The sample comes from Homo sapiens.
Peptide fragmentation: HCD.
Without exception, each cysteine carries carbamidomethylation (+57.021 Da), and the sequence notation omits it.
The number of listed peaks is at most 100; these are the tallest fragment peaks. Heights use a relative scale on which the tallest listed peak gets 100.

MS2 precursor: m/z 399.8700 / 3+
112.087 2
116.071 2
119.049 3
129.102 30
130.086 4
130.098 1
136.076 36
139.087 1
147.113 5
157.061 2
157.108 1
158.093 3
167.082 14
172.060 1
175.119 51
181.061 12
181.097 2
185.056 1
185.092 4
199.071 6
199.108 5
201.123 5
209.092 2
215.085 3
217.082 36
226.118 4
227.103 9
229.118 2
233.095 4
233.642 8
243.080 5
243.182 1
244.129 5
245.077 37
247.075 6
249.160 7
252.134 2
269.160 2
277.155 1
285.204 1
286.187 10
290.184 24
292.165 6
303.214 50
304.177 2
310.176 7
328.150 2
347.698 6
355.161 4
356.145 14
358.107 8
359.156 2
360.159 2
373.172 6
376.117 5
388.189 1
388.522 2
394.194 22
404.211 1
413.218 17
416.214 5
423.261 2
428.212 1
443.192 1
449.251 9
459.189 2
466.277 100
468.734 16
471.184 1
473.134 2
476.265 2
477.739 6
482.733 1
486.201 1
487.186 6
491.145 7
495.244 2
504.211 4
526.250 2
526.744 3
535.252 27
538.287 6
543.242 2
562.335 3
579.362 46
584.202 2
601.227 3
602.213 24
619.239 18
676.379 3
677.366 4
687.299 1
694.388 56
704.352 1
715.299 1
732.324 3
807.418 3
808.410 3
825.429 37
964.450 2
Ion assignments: y1 +R at 175.119; y2 +K at 303.214; y3 +Y at 466.277; y3++ at 233.642; y4 +L at 579.362; y4++ at 290.184; y5 +D at 694.388; y5++ at 347.698; y6 +M at 825.429; y6++ at 413.218; y7++ +E at 477.739; y8++ +D at 535.252; b2 +KD at 244.129; b3 +E at 373.172; b4 +M at 504.211; b5 +D at 619.239; b6 +L at 732.324; y1-H2O at 157.108; y1-NH3 at 158.093; y2-H2O at 285.204; y2-NH3 at 286.187; y3-NH3 at 449.251; y4-NH3 at 562.335; y5-H2O at 676.379; y5-NH3 at 677.366; y6-H2O at 807.418; y6-H2O++ at 404.211; y7-H2O++ at 468.734; y8-H2O++ at 526.250; y8-NH3++ at 526.744; b2-H2O at 226.118; b2-NH3 at 227.103; b3-H2O at 355.161; b3-NH3 at 356.145; b4-H2O at 486.201; b4-NH3 at 487.186; b5-H2O at 601.227; b5-NH3 at 602.213; b6-NH3 at 715.299; prec-NH3+++ at 394.194; internal DL-CO at 201.123; internal DE-CO at 217.082; internal DL at 229.118; internal DE at 245.077; internal MD at 247.075; internal LY-CO at 249.160; internal LY at 277.155; internal YK at 292.165; internal DEM-H2O at 358.107; internal MDL at 360.159; internal DEM at 376.117; internal DEMD at 491.145; imm(R-NH3) at 112.087; imm(Y) at 136.076
Best hit: KDEMDLYKR (99%)
Modified residues: none | Calculated monoisotopic mass: 1196.5860 Da | Precursor error: +1.8 ppm | Explained intensity: 82% | Bonds covered: 8 of 8 | Organism: Homo sapiens